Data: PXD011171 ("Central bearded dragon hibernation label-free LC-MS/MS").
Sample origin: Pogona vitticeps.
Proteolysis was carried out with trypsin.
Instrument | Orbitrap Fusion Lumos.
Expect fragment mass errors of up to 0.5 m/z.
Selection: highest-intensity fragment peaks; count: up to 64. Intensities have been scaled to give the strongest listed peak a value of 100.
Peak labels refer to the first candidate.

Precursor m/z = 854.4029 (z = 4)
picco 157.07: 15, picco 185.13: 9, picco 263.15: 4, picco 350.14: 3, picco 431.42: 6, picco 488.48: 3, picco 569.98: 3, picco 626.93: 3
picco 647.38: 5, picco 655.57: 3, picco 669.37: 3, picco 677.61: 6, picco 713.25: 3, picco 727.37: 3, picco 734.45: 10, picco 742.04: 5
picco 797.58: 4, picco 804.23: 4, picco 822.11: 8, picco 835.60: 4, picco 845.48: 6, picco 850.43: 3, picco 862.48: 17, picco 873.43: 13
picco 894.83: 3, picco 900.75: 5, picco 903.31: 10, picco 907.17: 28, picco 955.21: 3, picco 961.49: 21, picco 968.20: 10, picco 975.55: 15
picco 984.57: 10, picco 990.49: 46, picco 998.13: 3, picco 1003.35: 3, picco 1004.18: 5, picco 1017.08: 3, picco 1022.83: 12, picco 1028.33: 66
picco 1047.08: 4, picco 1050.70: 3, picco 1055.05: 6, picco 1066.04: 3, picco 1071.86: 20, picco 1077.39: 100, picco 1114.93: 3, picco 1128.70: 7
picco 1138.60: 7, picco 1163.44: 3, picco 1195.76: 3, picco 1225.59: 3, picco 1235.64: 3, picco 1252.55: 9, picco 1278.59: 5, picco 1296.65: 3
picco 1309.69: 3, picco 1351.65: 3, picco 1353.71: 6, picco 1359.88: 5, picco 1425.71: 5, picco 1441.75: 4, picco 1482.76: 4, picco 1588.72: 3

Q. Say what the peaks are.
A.
- 431.42: y3 +KQR
- 647.38: y5 +TD
- 734.45: y6 +S
- 862.48: y7 +Q
- 975.55: y8 +I
- 488.48: y8++
- 1138.60: y9 +Y
- 569.98: y9++
- 626.93: y10++ +N
- 1353.71: y11 +T
- 1482.76: y12 +E
- 742.04: y12++
- 822.11: y13++ +C(cam)
- 903.31: y14++ +Y
- 968.20: y15++ +E
- 1195.76: y19++
- 873.43: y21+++ +NL
- 1359.88: y22++ +T
- 907.17: y22+++
- 961.49: y23+++ +Y
- 990.49: y24+++ +S
- 1028.33: y25+++ +D
- 1077.39: y26+++ +F
- 185.13: b2 +AL
- 845.48: y7-NH3
- 1235.64: y10-NH3
- 157.07: a2 or y1-H2O
- 984.57: y24-NH3+++ or y24-H2O+++
- 1071.86: y26-H2O+++ or y26-NH3+++
- 1252.55: y10 or y20++

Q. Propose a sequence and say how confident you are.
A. ALFDSYTNLERVAEYC(cam)ETNYIQSTDKQR
Assignment confidence: 99%

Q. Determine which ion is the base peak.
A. m/z 1077.39 is y26+++: the last 26 residues (FDSYTNLERVAEYCETNYIQSTDKQR), charge 3+.

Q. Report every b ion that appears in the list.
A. b2.

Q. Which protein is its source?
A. Abl interactor 2 isoform X1 (ABI2, A0ABM5EN77), residues 18 to 45.

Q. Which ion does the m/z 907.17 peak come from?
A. m/z 907.17: y22+++, the last 22 residues (TNLERVAEYCETNYIQSTDKQR), charge 3+.